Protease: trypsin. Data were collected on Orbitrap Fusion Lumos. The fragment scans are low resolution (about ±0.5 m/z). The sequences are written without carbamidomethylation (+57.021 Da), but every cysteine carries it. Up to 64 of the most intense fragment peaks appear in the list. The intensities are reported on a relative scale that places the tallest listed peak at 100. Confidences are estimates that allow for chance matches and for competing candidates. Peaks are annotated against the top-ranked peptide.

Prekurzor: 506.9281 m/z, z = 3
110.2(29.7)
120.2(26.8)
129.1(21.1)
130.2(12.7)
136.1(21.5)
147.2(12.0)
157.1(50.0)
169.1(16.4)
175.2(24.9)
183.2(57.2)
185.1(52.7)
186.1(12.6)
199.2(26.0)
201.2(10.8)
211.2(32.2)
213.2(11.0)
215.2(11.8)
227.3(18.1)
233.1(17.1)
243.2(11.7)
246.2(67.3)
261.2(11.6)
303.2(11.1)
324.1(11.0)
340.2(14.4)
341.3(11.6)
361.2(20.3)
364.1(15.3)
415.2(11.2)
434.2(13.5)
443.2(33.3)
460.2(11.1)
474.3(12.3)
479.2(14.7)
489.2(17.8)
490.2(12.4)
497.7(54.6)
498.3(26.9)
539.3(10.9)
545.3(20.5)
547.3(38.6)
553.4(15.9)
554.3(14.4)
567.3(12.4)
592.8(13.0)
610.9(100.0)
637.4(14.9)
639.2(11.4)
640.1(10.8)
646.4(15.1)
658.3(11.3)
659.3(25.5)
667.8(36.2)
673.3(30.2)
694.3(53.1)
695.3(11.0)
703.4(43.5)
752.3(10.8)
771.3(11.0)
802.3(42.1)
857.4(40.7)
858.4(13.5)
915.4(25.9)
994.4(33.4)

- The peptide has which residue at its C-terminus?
  Leucine or isoleucine, i.e. L/I.

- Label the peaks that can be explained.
  immonium F 120.2
immonium Y 136.1
a2 157.1
b2 185.1
y4-17 443.2
y4 460.2
y8^2 497.7
y5 547.3
y10^2 610.9
y11^2 667.8
y6 or b12^2 694.3
y12^2 703.4
y7 857.4
y7 iso1 858.4
y8 994.4

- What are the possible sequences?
  IANPEHYFSATRL
Match confidence: confident
Competing matches: n/a

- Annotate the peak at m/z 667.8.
  The m/z 667.8 peak is y11^2, meaning the last 11 residues (NPEHYFSATRL), charge 2+.

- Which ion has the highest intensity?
  What appears at m/z 610.9 is y10^2, namely the last 10 residues (PEHYFSATRL), charge 2+.